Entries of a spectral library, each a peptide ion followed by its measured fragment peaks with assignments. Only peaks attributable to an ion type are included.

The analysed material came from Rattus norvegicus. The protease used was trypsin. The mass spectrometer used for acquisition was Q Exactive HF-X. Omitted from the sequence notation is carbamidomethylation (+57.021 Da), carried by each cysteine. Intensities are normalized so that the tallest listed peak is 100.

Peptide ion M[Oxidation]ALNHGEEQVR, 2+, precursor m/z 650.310
	110.071 82.27 immonium H
	175.119 75.29 y1
	191.085 56.71 a2
	219.080 100.00 b2
	332.163 56.83 b3
	427.708 46.02 y7^2+
	531.288 36.28 y4
	541.271 31.63 y9^2+
	618.310 55.40 parent-CH4SO^2+
	717.350 86.28 y6
	854.411 88.83 y7
	968.451 48.60 y8
Match confidence: 0.99